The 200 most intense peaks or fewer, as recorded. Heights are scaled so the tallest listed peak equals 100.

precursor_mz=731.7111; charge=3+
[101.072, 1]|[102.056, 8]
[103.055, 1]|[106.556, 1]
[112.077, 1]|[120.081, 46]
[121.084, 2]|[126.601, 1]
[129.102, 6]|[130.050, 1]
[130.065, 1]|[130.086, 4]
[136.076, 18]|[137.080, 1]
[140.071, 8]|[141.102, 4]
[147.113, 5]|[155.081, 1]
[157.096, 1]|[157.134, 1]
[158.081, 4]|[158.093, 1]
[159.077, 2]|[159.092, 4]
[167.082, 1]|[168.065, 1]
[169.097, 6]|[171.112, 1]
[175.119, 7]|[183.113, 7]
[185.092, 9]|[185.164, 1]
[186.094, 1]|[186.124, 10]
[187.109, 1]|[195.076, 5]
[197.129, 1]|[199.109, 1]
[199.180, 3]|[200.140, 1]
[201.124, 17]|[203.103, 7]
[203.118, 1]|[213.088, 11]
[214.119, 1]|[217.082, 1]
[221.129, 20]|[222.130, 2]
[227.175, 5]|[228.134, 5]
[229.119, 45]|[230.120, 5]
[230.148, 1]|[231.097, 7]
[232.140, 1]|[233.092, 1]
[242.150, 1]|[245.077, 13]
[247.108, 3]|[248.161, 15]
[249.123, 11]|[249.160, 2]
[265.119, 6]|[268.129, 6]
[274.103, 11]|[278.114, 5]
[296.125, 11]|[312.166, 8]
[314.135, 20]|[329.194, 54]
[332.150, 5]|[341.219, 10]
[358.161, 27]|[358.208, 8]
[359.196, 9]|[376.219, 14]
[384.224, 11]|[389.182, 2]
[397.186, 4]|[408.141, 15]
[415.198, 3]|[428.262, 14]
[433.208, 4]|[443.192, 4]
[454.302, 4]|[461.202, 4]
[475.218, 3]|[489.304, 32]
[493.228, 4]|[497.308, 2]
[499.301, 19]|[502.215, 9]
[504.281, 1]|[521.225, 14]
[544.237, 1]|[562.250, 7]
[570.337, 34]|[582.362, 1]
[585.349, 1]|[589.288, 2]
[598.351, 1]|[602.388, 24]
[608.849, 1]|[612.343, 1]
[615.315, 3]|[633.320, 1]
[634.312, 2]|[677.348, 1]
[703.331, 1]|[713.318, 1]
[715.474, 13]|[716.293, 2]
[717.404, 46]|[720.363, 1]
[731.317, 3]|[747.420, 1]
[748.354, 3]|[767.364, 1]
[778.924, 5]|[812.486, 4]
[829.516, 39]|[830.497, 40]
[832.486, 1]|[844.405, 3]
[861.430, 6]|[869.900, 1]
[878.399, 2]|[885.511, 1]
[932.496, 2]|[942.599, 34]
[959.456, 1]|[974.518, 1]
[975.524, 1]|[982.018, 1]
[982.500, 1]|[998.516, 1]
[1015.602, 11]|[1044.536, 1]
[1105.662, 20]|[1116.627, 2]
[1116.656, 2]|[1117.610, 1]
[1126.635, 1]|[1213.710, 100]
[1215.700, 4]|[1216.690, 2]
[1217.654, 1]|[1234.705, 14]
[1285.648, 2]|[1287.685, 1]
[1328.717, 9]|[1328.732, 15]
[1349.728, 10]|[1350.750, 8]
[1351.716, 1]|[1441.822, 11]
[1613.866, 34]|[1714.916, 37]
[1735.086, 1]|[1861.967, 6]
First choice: ETTFTGDIDPTK(cam)LFAAVPGR (confidence 90%)
Modifications: carbamidomethylation on K12; Monoisotopic mass: 2192.1113 Da; Precursor mass error: +0.1 ppm; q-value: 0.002; Protein: Acetyl-CoA carboxylase, putative (Tb08.10K10.720, Q57YR7); Residues: 653-672; Stretches of unproven order: E1-T2
Ions assigned: 175.119 y1, 232.140 y2, 329.194 y3, 428.262 y4, 499.301 y5, 570.337 y6, 717.404 y7, 830.497 y8, 1015.602 y9, 1116.656 y10, 1213.710 y11, 1328.732 y12, 1441.822 y13, 778.924 y14 2+, 1613.866 y15, 1714.916 y16, 1861.967 y17, 982.018 y18 2+, 231.097 b2, 332.150 b3, 158.093 y1-NH3, 312.166 y3-NH3, 598.351 y11-H2O 2+, 213.088 b2-H2O, 314.135 b3-H2O, 461.202 b4-H2O, 562.250 b5-H2O, 102.056 a1, 203.103 a2, 155.081 internal-PG, 159.077 internal-TG, 171.112 internal-AV, 197.129 internal-VP, 199.109 internal-PT, 201.124 internal-DI-CO, 221.129 internal-TF-CO, 229.119 internal-DI, 242.150 internal-AAV, 249.123 internal-TF, 274.103 internal-TGD, 384.224 internal-PTK(cam), 497.308 internal-PTK(cam)L, 120.081 immonium F, 121.084 immonium F iso1, 222.130 internal-TF-CO iso1, 230.120 internal-DI iso1

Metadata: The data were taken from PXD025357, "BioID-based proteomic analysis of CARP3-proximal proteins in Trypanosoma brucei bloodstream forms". Species of origin: Trypanosoma brucei. Sample details: material: cells; time: bloodstream form. The digestion used trypsin. Source instrument: Q Exactive. Fragment m/z values are singly charged equivalents where a charge could be assigned, and as recorded otherwise.